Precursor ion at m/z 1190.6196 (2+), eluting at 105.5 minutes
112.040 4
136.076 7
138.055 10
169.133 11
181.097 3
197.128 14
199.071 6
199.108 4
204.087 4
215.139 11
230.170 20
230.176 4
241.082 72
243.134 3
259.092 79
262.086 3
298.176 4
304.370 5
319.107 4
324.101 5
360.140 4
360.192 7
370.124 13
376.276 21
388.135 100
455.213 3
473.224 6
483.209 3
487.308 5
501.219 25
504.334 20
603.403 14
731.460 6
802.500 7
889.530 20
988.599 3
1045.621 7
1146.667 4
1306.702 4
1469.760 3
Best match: (ac)-SEEIITPVYC(cam)TGVSAQVQK(tmt)
Assignment confidence: very strong, 99%
Alternative assignments: nothing close
Chemical formula: C101[13C]4H171N24[15N]O35S | Theoretical neutral mass: 2379.2195 Da | Matched intensity: 93% | Cleavages seen: 14 of 18 | Observed mass: 2379.225 Da
Identified fragments: 376.276 = y1 | 504.334 = y2 | 603.403 = y3 | 731.460 = y4 | 802.500 = y5 | 889.530 = y6 | 988.599 = y7 | 1045.621 = y8 | 1146.667 = y9 | 1306.702 = y10 | 1469.760 = y11 | 259.092 = b2 | 388.135 = b3 | 501.219 = b4 | 487.308 = y2-NH3 | 241.082 = b2-H2O | 370.124 = b3-H2O | 483.209 = b4-H2O | 360.140 = a3 | 473.224 = a4 | 169.133 = internal PV-CO | 181.097 = internal TP-H2O | 197.128 = internal PV | 199.108 = internal TP | 215.139 = internal IT | 243.134 = internal EI | 262.086 = internal C(cam)T | 298.176 = internal TPV | 319.107 = internal C(cam)TG | 324.101 = internal YC(cam) | 360.192 = internal PVY | 136.076 = imm. Y | 230.170 = cleaved tag

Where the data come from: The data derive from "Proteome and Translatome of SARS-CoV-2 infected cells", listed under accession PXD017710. Taxonomy: Homo sapiens. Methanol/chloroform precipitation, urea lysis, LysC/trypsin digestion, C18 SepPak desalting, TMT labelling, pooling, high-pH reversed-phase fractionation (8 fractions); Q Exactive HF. Sample conditions: run type: fraction series; material: cells; fraction: 2. Digestion of the proteins employed trypsin. Instrument: Q Exactive HF (fragmentation by HCD).